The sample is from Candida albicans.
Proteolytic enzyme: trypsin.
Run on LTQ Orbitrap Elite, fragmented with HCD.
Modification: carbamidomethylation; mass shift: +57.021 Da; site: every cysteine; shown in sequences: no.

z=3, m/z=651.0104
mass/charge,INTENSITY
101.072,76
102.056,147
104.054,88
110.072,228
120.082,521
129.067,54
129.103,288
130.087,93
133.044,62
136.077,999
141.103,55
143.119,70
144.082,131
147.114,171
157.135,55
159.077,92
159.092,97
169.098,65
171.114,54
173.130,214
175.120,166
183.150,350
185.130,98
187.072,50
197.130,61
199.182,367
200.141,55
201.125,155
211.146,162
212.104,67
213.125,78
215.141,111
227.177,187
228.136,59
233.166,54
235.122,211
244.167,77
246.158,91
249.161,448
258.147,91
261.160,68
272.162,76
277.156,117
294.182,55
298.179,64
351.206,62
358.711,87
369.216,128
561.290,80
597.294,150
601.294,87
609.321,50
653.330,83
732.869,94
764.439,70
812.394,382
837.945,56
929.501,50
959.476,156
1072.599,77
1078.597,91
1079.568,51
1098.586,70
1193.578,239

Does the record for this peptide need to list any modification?
No.

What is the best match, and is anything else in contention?
YLPLSALPHFPNPEEAR (confident, 99%)

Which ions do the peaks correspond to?
  136.077 immonium Y
  120.082 immonium F
  249.161 a2
  812.394 y7
  183.150 int LP-CO
  1193.578 y10
  110.072 immonium H
  173.130 int LS-CO
  235.122 int PH
  175.120 y1
  211.146 int LP
  201.125 int LS
  597.294 y10^2+
  102.056 immonium E
  369.216 int PLSA
  277.156 b2
  185.130 int AL
  732.869 y13^2+
  159.077 int SA
  246.158 y2
  601.294 y5
  272.162 int LSA
  212.104 int PN
  298.179 int PLS
  837.945 y15^2+
  157.135 int AL-CO

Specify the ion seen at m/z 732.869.
The ion at m/z 732.869 is y13^2+, corresponding to the last 13 residues (SALPHFPNPEEAR), charge 2+.